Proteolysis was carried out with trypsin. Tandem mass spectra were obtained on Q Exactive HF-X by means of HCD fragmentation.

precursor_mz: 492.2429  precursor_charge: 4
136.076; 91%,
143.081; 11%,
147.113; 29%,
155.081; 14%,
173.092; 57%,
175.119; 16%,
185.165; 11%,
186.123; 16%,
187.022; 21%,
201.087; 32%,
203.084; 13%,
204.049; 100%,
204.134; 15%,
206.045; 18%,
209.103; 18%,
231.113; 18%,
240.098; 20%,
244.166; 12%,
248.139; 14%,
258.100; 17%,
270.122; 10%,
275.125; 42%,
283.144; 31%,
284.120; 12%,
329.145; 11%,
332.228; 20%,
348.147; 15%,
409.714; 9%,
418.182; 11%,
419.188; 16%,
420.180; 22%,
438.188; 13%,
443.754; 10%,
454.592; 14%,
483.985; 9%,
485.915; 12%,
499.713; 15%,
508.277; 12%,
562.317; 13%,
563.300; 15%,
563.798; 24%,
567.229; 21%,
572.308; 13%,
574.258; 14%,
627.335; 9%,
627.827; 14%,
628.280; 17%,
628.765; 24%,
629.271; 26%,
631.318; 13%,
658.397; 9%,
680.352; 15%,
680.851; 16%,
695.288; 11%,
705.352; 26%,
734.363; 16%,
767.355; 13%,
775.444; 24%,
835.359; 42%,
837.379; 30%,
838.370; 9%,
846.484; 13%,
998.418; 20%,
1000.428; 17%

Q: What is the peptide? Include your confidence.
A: {"HHYEQQQEDLARNLGK": "99%"}

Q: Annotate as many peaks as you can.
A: y1 = 147.113, y2 = 204.134, y6 = 658.397, y8++ = 443.754, y9++ = 508.277, y10++ = 572.308, b2 = 275.125, b3 = 438.188, b4 = 567.229, b4++ = 284.120, b5 = 695.288, b5++ = 348.147, y2-H2O = 186.123, y10-H2O++ = 563.300, y10-NH3++ = 563.798, y11-H2O++ = 627.335, y11-NH3++ = 627.827, b3-H2O = 420.180, imm Y = 136.076

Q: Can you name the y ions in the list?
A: y1, y2, y6, y8, y9 and y10.

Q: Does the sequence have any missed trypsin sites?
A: Number missed: 1, directly after R12.

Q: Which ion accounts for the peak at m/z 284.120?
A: m/z 284.120 is identified as b4++, representing the first 4 residues (HHYE), charge 2+.